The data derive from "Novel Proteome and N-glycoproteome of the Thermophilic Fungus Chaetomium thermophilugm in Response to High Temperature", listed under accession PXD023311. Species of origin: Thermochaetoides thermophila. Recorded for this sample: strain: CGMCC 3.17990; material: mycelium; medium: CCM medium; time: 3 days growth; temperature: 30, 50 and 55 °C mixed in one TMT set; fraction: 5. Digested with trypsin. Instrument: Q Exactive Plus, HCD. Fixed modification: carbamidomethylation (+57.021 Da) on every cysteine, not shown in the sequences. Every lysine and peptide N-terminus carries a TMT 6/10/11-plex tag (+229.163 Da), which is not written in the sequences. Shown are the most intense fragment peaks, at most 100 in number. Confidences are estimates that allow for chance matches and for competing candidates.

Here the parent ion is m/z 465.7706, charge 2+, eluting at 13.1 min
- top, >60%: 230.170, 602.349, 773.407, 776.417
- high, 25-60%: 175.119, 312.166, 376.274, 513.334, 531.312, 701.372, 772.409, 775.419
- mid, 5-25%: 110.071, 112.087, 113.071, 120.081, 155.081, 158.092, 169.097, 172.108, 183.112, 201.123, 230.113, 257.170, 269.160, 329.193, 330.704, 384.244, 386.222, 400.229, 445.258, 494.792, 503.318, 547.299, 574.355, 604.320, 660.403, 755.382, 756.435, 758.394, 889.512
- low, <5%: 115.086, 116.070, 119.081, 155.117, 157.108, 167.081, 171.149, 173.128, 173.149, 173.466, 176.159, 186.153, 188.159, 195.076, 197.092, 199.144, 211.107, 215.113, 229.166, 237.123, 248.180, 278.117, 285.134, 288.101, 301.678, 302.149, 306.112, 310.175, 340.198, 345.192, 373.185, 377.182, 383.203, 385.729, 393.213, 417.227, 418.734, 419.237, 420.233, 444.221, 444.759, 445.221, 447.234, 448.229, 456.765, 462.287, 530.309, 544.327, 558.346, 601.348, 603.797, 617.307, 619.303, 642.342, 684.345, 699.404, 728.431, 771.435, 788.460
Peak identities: imm. R-NH3 (112.087); imm. F (120.081); y1-H2O (157.108); y1-NH3 (158.092); y1 (175.119); y2-NH3 (215.113); cleaved tag (230.170); y3-NH3 (312.166); y3 (329.193); internal GFAP (373.185); y4-NH3 (383.203); b2 (384.244); y4 (400.229); p-H2O 2+ (456.765); a3 (503.318); b3 (531.312); y5 (547.299); a4 (574.355); b4 (602.349); y6 (604.320); b5 (699.404)
Candidate peptides:
#1 PGFAPGR (confidence 99%)
Elemental formula: C40[13C]4H68N11[15N]O10
Precursor mass error: -2.1 ppm
Matched intensity: 34%
Source protein: CCHC-type domain-containing protein (CTHT_0047210, G0S9U5)
Protein positions: 68-74
Protein's organism: Chaetomium thermophilum
Precursor neutral mass: 929.527 Da
Residues the ladder does not order: none